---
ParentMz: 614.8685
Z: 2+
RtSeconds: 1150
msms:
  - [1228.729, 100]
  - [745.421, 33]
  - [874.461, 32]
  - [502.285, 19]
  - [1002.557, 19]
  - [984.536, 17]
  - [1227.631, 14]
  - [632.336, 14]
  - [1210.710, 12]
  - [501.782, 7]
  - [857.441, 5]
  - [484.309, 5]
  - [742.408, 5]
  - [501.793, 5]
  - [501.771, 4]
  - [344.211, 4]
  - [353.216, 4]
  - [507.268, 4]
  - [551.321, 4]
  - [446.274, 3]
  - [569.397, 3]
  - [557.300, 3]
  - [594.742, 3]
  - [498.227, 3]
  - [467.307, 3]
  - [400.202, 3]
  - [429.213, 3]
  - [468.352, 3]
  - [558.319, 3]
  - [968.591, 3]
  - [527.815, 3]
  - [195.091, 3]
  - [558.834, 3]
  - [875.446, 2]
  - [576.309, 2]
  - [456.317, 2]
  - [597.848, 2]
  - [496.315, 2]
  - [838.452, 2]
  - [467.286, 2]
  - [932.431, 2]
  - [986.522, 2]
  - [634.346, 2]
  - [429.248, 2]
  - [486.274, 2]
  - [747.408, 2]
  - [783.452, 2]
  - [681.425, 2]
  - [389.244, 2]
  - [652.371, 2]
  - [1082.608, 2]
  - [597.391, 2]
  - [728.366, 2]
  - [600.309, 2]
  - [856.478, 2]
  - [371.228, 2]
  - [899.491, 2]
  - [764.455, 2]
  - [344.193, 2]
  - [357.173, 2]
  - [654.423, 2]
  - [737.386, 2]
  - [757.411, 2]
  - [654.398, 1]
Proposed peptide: LIKELGEGKNK, almost certain
Chemical formula: C54H97N15O17; Theoretical neutral mass: 1227.7187 Da; Share of listed intensity explained: 66%; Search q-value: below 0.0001; Protein match: T9SS C-terminal target domain-containing protein (D1632_13735, A0A3M7L7E2); Residues: 752-762; Order taken from the database: none
Assigned peaks: 353.22 [internal IKE-H2O], 371.23 [internal IKE], 389.24 [y3+], 429.25 [y4-NH3+], 446.27 [y4+], 456.32 [a4+], 467.29 [b4-NH3+], 484.31 [b4+], 501.78 [y9++], 557.30 [y5-H2O+], 558.32 [y10++], 569.40 [a5+], 597.39 [b5+], 632.34 [y6+], 654.42 [b6+], 745.42 [y7+], 783.45 [b7+], 857.44 [y8-NH3+], 874.46 [y8+], 968.59 [b9+], 984.54 [y9-H2O+], 1002.56 [y9+], 1082.61 [b10+], 1228.73 [p+]

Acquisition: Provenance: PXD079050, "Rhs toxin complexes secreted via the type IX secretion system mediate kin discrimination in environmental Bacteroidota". The biological source of the sample is Chryseobacterium nematophagum. Sample conditions: material: culture supernatant (secreted proteins); genotype: wild type; time: overnight culture; extract: TCA precipitation. Protein digestion was performed with trypsin. The instrument used was timsTOF HT.